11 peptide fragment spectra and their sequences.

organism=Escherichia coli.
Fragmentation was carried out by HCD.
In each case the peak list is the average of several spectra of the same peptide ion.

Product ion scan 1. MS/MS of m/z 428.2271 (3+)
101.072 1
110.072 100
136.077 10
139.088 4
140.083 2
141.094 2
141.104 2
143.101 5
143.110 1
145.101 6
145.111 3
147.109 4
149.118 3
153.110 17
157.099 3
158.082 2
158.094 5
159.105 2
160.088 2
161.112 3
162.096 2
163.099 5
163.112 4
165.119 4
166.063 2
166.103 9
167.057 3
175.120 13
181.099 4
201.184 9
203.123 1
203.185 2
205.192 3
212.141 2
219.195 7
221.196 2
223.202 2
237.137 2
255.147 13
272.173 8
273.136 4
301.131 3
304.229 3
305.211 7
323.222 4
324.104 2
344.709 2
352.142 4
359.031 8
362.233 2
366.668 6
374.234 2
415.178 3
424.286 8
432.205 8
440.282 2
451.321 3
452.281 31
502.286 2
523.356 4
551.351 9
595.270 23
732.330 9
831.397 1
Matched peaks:
y1 +R: 175.12
y2 +P: 272.17
y3 +C(cam): 432.21
y4 +Y: 595.27
y5 +H: 732.33
y5(2+): 366.67
y6 +V: 831.40
b1 +(itraq8)-F: 452.28
b2 +V: 551.35
b3(2+) +H: 344.71
y1-17: 158.09
y2-17: 255.15
y3-17: 415.18
a1: 424.29
a2: 523.36
VH internal: 237.14
HY-28 internal: 273.14
HY internal: 301.13
YC(cam) internal: 324.10
H immonium: 110.07
Y immonium: 136.08
cleaved tag: 305.21
Ranked matches:
* (itraq8)-FVHYC(cam)PR (confidence 0.99)
Chemical formula: C52[13C]7H87N16[15N]O13S

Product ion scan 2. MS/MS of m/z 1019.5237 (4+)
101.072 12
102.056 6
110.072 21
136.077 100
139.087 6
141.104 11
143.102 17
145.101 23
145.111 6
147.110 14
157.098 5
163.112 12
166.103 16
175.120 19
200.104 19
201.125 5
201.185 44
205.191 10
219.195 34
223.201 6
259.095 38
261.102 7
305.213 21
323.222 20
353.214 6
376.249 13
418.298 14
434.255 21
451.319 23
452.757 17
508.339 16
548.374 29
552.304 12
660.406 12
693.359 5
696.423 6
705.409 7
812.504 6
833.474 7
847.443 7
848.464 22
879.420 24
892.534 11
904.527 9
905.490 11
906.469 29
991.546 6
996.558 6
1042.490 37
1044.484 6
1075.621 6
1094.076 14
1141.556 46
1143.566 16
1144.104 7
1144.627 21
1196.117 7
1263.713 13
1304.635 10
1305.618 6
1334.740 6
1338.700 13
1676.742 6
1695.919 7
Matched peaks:
y1 +K(itraq8): 451.32
y2 +G: 508.34
y6: 892.53
y8 +HN(deam): 1144.63
y10 +GH: 1338.70
y13 +PFI: 1695.92
y13(2+): 848.46
y14(2+) +N: 905.49
y17(2+) +TYL: 1094.08
b1 +(itraq8)-E: 434.26
b3 +VC(cam): 693.36
b5 +EG: 879.42
b6 +Y: 1042.49
b7 +V: 1141.56
b8 +Y: 1304.64
b12: 1676.74
VG internal: 157.10
SI internal: 201.13
E immonium: 102.06
H immonium: 110.07
Y immonium: 136.08
cleaved tag: 305.21
b8 M+1: 1305.62
Ranked matches:
* (itraq8)-EVC(cam)EGYVYN(deam)SIGIVTYLNPFIGHHN(deam)GDIVGK(itraq8) (confidence 0.85)
* (itraq8)-EVC(cam)EGYVYNSIGIVTYLN(deam)PFIGHHN(deam)GDIVGK(itraq8) (confidence 0.10)
Too few site-determining ions to place the modification firmly.
Chemical formula: C171[13C]14H280N44[15N]2O55S

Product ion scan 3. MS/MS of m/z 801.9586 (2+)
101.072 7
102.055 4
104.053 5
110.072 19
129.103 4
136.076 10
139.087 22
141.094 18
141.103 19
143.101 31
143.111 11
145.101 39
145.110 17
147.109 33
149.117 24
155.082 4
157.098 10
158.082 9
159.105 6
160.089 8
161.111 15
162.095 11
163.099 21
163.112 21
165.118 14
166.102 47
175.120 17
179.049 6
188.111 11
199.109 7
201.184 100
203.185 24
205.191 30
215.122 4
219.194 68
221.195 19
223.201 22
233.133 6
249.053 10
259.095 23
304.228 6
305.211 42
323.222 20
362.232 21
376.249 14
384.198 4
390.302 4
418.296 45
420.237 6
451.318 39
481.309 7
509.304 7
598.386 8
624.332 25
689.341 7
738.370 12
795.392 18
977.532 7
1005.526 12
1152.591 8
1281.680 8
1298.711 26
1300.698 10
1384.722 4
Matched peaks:
y1 +K(itraq8): 451.32
y2 +F: 598.39
b1 +(itraq8)-G: 362.23
b2 +F: 509.30
b3 +D: 624.33
b4 +N: 738.37
b5 +G: 795.39
b7 +PL: 1005.53
b8 +F: 1152.59
a2: 481.31
a7: 977.53
cleaved tag: 305.21
Ranked matches:
* (itraq8)-GFDNGPLFK(itraq8) (confidence 0.90)
Chemical formula: C61[13C]14H115N17[15N]2O19

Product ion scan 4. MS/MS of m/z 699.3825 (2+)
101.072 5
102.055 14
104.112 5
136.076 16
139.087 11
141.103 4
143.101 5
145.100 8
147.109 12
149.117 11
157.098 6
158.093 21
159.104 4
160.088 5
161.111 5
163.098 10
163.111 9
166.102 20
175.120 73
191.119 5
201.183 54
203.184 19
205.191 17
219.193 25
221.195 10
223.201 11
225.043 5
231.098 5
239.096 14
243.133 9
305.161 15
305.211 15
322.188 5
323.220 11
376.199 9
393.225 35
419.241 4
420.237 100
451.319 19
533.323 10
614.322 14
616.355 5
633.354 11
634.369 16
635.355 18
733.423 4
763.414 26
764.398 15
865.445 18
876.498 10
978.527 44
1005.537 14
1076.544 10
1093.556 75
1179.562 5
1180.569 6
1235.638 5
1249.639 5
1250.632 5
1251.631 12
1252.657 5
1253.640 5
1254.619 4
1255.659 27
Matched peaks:
y1 +R: 175.12
y2 +F: 322.19
y3 +A: 393.23
y5 +LE: 635.36
y6 +E: 764.40
y7 +T: 865.45
y8 +I: 978.53
b1 +(itraq8)-D: 420.24
b2 +I: 533.32
b3 +T: 634.37
b4 +E: 763.41
b5 +L: 876.50
b6 +E: 1005.54
y1-17: 158.09
y2-17: 305.16
y3-17: 376.20
b3-18: 616.36
TE internal: 231.10
EL internal: 243.13
E immonium: 102.06
cleaved tag: 305.21
Ranked matches:
* (itraq8)-DITELEAFR (confidence 0.99)
Chemical formula: C55[13C]7H100N15[15N]O20

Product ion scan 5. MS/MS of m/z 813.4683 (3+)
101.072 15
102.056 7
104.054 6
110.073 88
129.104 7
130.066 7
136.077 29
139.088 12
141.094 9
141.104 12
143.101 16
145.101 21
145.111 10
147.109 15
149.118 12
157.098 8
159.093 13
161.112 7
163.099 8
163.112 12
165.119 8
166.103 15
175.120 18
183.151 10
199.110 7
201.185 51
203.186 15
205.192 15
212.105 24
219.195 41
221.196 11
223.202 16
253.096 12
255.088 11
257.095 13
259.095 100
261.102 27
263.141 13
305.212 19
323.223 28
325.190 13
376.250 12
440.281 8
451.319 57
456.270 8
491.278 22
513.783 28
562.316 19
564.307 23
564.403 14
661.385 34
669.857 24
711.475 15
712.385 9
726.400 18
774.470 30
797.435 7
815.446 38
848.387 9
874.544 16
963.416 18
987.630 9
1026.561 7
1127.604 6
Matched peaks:
y1 +K(itraq8): 451.32
y2 +I: 564.40
y3 +F: 711.48
y4 +Y: 874.54
y5 +L: 987.63
b1 +(itraq8)-A: 376.25
b2 +D: 491.28
b3 +A: 562.32
b4 +V: 661.39
b5 +L: 774.47
b6(2+) +H: 456.27
b7 +D: 1026.56
b7(2+): 513.78
b8 +T: 1127.60
b8(2+): 564.31
b10(2+) +PN: 669.86
b11(2+) +I: 726.40
PNI internal: 325.19
H immonium: 110.07
Y immonium: 136.08
cleaved tag: 305.21
Ranked matches:
* (itraq8)-ADAVLHDTPNILYFIK(itraq8) (confidence 0.99)
Chemical formula: C100[13C]14H180N26[15N]2O30

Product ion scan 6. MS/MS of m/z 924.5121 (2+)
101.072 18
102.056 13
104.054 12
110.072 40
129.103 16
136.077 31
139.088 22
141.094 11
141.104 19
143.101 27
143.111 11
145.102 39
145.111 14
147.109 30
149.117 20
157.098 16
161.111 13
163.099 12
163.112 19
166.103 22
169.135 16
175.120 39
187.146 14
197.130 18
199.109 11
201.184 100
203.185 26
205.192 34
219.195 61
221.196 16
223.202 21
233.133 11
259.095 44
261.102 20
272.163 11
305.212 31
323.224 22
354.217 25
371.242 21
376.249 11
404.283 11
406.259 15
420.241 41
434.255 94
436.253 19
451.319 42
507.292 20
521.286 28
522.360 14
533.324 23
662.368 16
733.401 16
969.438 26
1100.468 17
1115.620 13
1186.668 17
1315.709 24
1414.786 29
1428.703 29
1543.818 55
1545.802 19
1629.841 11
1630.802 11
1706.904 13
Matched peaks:
y1 +R: 175.12
y3 +PV: 371.24
y10: 1115.62
y11 +A: 1186.67
y12 +E: 1315.71
y13 +V: 1414.79
b1 +(itraq8)-E: 434.26
b2 +V: 533.32
b3 +E: 662.37
b4 +A: 733.40
y3-17: 354.22
a1: 406.26
Q immonium: 101.07
E immonium: 102.06
cleaved tag: 305.21
Ranked matches:
* (itraq8)-EVEAAFEQLGVPVR (confidence 0.90)
Chemical formula: C76[13C]7H134N21[15N]O25

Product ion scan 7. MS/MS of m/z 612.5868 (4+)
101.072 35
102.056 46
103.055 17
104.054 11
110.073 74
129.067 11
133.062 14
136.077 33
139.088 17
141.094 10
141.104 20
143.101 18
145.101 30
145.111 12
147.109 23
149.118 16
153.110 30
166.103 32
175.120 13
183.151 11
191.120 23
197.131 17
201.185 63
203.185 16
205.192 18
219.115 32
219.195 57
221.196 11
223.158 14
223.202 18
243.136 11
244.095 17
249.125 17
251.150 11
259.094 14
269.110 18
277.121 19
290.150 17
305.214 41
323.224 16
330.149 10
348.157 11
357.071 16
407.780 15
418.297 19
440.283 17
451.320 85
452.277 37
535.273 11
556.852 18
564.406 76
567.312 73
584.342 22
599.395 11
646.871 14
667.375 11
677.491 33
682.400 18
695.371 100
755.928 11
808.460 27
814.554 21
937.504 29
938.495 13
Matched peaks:
y1 +K(itraq8): 451.32
y2 +L: 564.41
y3 +I: 677.49
y4 +H: 814.55
y4(2+): 407.78
y8(2+): 646.87
y9(2+) +A: 682.40
y10(2+) +F: 755.93
b1 +(itraq8)-F: 452.28
b2 +D: 567.31
b3 +Q: 695.37
b4 +I: 808.46
b5 +E: 937.50
a3: 667.38
FAA internal: 290.15
EFA-18 internal: 330.15
EFA internal: 348.16
Q immonium: 101.07
E immonium: 102.06
M immonium: 104.05
H immonium: 110.07
cleaved tag: 305.21
b5 M+1: 938.50
Ranked matches:
* (itraq8)-FDQIEFAAFEMHILK(itraq8) (confidence 0.99)
Chemical formula: C101[13C]14H175N25[15N]2O29S

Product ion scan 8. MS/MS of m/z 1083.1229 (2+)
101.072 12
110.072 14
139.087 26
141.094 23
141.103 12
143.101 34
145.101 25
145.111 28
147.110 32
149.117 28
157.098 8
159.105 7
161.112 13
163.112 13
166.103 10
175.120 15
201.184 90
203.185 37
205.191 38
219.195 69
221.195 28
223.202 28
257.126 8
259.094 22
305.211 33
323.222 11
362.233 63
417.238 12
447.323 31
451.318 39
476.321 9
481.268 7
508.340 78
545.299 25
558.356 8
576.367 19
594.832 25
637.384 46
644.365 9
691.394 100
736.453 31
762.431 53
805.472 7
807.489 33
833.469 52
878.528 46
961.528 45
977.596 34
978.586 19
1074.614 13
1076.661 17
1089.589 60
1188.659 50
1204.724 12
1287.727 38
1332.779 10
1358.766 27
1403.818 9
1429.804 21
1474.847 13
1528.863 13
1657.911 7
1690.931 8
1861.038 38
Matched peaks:
y1 +K(itraq8): 451.32
y2 +G: 508.34
y3 +E: 637.38
y4 +V: 736.45
y5 +A: 807.49
y6 +A: 878.53
y7 +V: 977.60
y8 +V: 1076.66
y9 +Q: 1204.72
y10 +Q: 1332.78
y11 +A: 1403.82
y12 +A: 1474.85
y14 +TD: 1690.93
b1 +(itraq8)-G: 362.23
b3 +LT: 576.37
b4 +D: 691.39
b5 +A: 762.43
b6 +A: 833.47
b7 +Q: 961.53
b8 +Q: 1089.59
b9 +V: 1188.66
b10 +V: 1287.73
b11 +A: 1358.77
b12 +A: 1429.80
b13 +V: 1528.86
b14 +E: 1657.91
b3-18: 558.36
a2: 447.32
a6: 805.47
p-17(2+): 1074.61
QQ internal: 257.13
Q immonium: 101.07
cleaved tag: 305.21
y7 M+1: 978.59
Ranked matches:
* (itraq8)-GLTDAAQQVVAAVEGK(itraq8) (confidence 0.99)
Chemical formula: C80[13C]14H161N25[15N]2O30

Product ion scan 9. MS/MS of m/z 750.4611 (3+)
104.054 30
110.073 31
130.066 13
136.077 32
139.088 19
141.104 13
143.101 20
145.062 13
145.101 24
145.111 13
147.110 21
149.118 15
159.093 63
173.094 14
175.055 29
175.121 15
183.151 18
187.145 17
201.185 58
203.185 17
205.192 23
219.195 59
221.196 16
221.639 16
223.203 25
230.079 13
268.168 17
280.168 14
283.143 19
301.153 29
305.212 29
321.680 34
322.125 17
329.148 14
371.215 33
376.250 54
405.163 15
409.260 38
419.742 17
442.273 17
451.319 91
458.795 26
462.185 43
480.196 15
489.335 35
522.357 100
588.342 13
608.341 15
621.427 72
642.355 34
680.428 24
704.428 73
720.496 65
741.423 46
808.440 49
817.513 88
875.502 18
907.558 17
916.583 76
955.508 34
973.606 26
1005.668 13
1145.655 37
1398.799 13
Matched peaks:
y1 +K(itraq8): 451.32
y2 +A: 522.36
y3 +V: 621.43
y4 +V: 720.50
y7 +ATI: 1005.67
b1 +(itraq8)-A: 376.25
b2 +L: 489.34
b4 +TN: 704.43
b5 +L: 817.51
b6 +V: 916.58
b7 +G: 973.61
b9 +N(deam)G: 1145.66
b12-18: 1398.80
GN(deam)G internal: 230.08
VGN(deam)G internal: 329.15
LTNL internal: 442.27
cleaved tag: 305.21
Ranked matches:
* (itraq8)-ALTNLVGN(deam)GVATIVVAK(itraq8) (confidence 0.99)
Chemical formula: C87[13C]14H177N25[15N]2O29

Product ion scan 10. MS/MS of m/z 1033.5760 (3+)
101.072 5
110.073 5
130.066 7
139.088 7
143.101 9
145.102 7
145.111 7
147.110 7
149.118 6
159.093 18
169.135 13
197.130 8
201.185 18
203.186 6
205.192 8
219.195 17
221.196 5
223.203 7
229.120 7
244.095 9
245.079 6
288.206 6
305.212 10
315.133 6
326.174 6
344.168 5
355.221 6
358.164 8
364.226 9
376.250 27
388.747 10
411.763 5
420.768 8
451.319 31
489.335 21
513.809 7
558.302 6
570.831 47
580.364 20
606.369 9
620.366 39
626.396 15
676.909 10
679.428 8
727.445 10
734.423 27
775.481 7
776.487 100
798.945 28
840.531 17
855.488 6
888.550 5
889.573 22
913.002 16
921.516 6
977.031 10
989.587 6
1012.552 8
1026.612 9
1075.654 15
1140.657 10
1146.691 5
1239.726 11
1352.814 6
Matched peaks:
y1 +K(itraq8): 451.32
y2 +E: 580.36
y3 +V: 679.43
y4 +P: 776.49
y4(2+): 388.75
y5 +L: 889.57
y6 +W: 1075.65
y7 +A: 1146.69
b1 +(itraq8)-A: 376.25
b2 +I: 489.34
b3 +H: 626.40
b4 +T: 727.45
b4(2+): 364.23
b5 +L: 840.53
b5(2+): 420.77
b6 +W: 1026.61
b6(2+): 513.81
b7 +N: 1140.66
b7(2+): 570.83
b8 +V: 1239.73
b8(2+): 620.37
b9 +L: 1352.81
b9(2+): 676.91
b10(2+) +D: 734.42
b11(2+) +E: 798.95
b12(2+) +L: 855.49
b13(2+) +D: 913.00
b14(2+) +Q: 977.03
b15(2+) +A: 1012.55
y13-18(2+): 921.52
b4-18(2+): 355.22
b5-18(2+): 411.76
PV-28 internal: 169.14
PV internal: 197.13
LD internal: 229.12
DQ internal: 244.10
DE internal: 245.08
DQA internal: 315.13
PVE internal: 326.17
LDE internal: 358.16
Q immonium: 101.07
H immonium: 110.07
W immonium: 159.09
cleaved tag: 305.21
Ranked matches:
* (itraq8)-AIHTLWNVLDELDQAWLPVEK(itraq8) (confidence 0.99)
Chemical formula: C130[13C]14H224N34[15N]2O39

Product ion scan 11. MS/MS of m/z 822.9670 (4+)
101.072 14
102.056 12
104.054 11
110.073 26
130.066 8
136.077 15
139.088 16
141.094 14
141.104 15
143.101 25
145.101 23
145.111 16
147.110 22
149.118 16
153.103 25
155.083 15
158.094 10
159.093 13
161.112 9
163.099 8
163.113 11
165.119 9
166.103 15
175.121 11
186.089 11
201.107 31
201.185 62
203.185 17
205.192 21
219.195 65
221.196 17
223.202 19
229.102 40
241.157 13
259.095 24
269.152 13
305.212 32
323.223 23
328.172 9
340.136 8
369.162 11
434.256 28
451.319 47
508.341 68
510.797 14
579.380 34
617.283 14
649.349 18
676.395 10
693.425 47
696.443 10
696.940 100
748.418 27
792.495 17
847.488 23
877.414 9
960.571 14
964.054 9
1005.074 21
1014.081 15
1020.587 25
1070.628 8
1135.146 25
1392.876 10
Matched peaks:
y1 +K(itraq8): 451.32
y2 +G: 508.34
y3 +A: 579.38
y4 +N: 693.43
y5 +V: 792.50
y7 +PM: 1020.59
y7(2+): 510.80
b1 +(itraq8)-E: 434.26
b3 +TN: 649.35
b4 +V: 748.42
b5 +V: 847.49
b6 +L: 960.57
b7 +K(itraq8): 1392.88
b7(2+): 696.94
b13(2+): 1014.08
b14(2+) +I: 1070.63
b15(2+) +E: 1135.15
y4-17: 676.40
b13-18(2+): 1005.07
PG internal: 155.08
NA-28 internal: 158.09
NA internal: 186.09
PM-28 internal: 201.11
PM internal: 229.10
PMV internal: 328.17
E immonium: 102.06
M immonium: 104.05
cleaved tag: 305.21
Ranked matches:
* (itraq8)-ETNVVLK(itraq8)PGMTFTIEPMVNAGK(itraq8) (confidence 0.99)
Chemical formula: C126[13C]21H246N35[15N]3O41S2